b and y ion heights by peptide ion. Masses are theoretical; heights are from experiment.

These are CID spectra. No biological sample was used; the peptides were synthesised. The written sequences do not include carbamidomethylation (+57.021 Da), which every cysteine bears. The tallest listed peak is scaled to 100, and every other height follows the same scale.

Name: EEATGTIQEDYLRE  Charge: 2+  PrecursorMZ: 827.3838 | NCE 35
```text
259.092;2 "b2+"
304.162;24 "y2+"
330.130;3 "b3+"
417.246;20 "y3+"
431.177;4 "b4+"
488.199;2 "b5+"
580.309;51 "y4+"
589.246;14 "b6+"
612.299;4 "y10++"
662.823;38 "y11++"
695.336;42 "y5+"
698.341;43 "y12++"
702.330;15 "b7+"
753.857;93 "b13++"
762.862;3 "y13++"
952.437;100 "y7+"
959.432;8 "b9+"
1065.521;45 "y8+"
1074.459;10 "b10+"
1166.569;19 "y9+"
1223.590;40 "y10+"
1237.522;6 "b11+"
1324.638;19 "y11+"
1350.606;10 "b12+"
1395.675;6 "y12+"
```

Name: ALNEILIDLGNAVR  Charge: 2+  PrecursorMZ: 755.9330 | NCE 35
```text
274.187;12 "y2+"
299.171;2 "b3+"
345.224;10 "y3+"
428.214;19 "b4+"
429.246;2 "y8++"
459.267;52 "y4+"
516.289;90 "y5+"
541.298;31 "b5+"
542.330;9 "y10++"
629.373;35 "y6+"
654.382;50 "b6+"
663.872;4 "y12++"
720.414;4 "y13++"
744.400;54 "y7+"
767.466;22 "b7+"
857.484;94 "y8+"
882.493;27 "b8+"
970.568;100 "y9+"
995.577;54 "b9+"
1052.599;35 "b10+"
1083.652;16 "y10+"
1166.642;8 "b11+"
1212.695;3 "y11+"
1237.679;20 "b12+"
1326.738;1 "y12+"
1336.747;28 "b13+"
```

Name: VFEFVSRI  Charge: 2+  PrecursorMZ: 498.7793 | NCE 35
```text
247.144;41 "b2+"
288.203;11 "y2+"
311.190;3 "y5++"
375.235;35 "y3+"
376.187;32 "b3+"
433.232;100 "b7++"
449.245;5 "y7++"
474.303;27 "y4+"
523.255;14 "b4+"
621.372;45 "y5+"
622.324;27 "b5+"
709.356;4 "b6+"
750.414;86 "y6+"
865.457;33 "b7+"
897.483;4 "y7+"
```

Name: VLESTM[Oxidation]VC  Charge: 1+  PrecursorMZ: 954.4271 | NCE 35
```text
278.117;3 "y2+"
342.202;3 "b3+"
425.152;17 "y3+"
429.234;6 "b4+"
526.200;8 "y4+"
530.282;4 "b5+"
613.232;26 "y5+"
677.317;41 "b6+"
742.275;19 "y6+"
776.386;100 "b7+"
855.359;3 "y7+"
```

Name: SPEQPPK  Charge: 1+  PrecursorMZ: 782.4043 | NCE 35
```text
244.166;12 "y2+"
314.135;2 "b3+"
341.218;100 "y3+"
442.193;12 "b4+"
469.277;22 "y4+"
539.246;6 "b5+"
598.320;11 "y5+"
636.299;2 "b6+"
695.372;3 "y6+"
```

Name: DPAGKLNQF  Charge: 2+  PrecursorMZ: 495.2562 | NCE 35
```text
166.086;38 "y1+"
213.087;29 "b2+"
235.124;3 "b5++"
284.124;64 "b3+"
294.145;11 "y2+"
341.146;15 "b4+"
348.687;6 "b7++"
353.698;9 "y6++"
389.216;20 "y7++"
408.188;14 "y3+"
412.717;73 "b8++"
437.743;51 "y8++"
469.241;19 "b5+"
521.272;10 "y4+"
582.325;16 "b6+"
649.367;13 "y5+"
696.367;31 "b7+"
706.388;100 "y6+"
777.425;53 "y7+"
824.426;66 "b8+"
```

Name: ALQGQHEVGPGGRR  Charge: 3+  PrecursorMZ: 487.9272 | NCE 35
```text
175.119;1 "y1+"
185.128;11 "b2+"
271.662;3 "y5++"
300.172;6 "y6++"
313.187;4 "b3+"
349.706;14 "y7++"
414.228;7 "y8++"
432.222;1 "b8++"
445.263;1 "y4+"
482.757;27 "y9++"
537.770;2 "b11++"
546.786;8 "y10++"
575.297;77 "y11++"
599.337;1 "y6+"
635.326;2 "b6+"
639.327;100 "y12++"
644.331;3 "b13++"
695.869;3 "y13++"
698.406;1 "y7+"
764.369;4 "b7+"
863.437;1 "b8+"
```

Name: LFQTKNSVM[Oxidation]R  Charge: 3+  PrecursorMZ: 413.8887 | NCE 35
```text
261.160;19 "b2+"
311.652;1 "y5++"
322.154;5 "y2+"
366.706;1 "b6++"
375.700;2 "y6++"
389.218;3 "b3+"
421.223;2 "y3+"
426.224;16 "y7++"
459.756;1 "b8++"
490.266;100 "b4+"
508.255;2 "y4+"
563.787;18 "y9++"
618.361;1 "b5+"
622.298;2 "y5+"
```

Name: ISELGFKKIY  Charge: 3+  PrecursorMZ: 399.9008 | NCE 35
```text
201.123;2 "b2+"
434.768;4 "y7++"
452.269;1 "b8++"
499.289;18 "y8++"
542.805;100 "y9++"
```